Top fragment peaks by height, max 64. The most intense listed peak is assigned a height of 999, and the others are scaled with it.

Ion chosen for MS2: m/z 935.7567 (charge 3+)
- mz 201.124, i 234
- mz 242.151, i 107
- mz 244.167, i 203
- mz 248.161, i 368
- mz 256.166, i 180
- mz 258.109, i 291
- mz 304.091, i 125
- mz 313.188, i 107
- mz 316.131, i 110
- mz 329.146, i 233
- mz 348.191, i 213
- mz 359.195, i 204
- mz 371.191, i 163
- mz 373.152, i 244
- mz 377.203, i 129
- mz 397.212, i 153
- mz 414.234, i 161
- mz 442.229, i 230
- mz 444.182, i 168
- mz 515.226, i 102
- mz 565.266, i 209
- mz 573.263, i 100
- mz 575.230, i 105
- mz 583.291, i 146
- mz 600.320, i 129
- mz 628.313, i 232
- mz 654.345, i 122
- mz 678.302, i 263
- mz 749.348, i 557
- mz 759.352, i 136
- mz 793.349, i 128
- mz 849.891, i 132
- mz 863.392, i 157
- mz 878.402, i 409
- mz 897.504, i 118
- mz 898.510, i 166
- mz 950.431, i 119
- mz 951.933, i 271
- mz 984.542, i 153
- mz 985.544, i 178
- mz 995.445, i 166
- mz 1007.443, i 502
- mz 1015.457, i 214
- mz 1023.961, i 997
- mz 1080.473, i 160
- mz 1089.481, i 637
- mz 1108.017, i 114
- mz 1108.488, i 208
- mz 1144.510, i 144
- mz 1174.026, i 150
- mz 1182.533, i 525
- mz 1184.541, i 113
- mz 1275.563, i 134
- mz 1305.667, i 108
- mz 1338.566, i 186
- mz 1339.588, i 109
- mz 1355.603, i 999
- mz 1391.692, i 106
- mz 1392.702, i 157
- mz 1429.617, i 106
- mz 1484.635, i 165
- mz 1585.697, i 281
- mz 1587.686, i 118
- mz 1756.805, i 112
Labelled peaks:
y2	248.161
b3	256.166
AGE internal	258.109
b4	313.188
EW internal	316.131
AAGE internal	329.146
y3-H2O	359.195
GEW internal	373.152
y3	377.203
a5	414.234
b5	442.229
y5	565.266
b6	628.313
y13++	678.302
y7	749.348
b7	759.352
y15++	793.349
y16++	849.891
y8	863.392
y17++	878.402
y9	950.431
y18++	951.933
y19++	995.445
y10	1007.443
y20-NH3++	1015.457
y20++	1023.961
y21-H2O++	1080.473
y21++	1089.481
y11	1144.510
y22-NH3++	1174.026
y22++	1182.533
y24++	1275.563
y13-NH3	1338.566
y13	1355.603
y14	1484.635
y15	1585.697
Top hit: LAAGEWMGSFGLTEPNHGSNPSGMETK - 0.99
Modifications: none | Calculated monoisotopic mass: 2804.2534 Da | Explained intensity: 72% | Bonds covered: 20 of 26 | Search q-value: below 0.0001 | Precursor neutral mass: 2804.248 Da | Order not fixed by the main ion series: L1-A3, P15-N16, P21-S22, G23-M24, T26-K27

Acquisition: The sample derives from Maribacter sp. MAR_2009_72. The proteins were cleaved with trypsin. Fragment spectra were generated by HCD and measured on Q Exactive HF.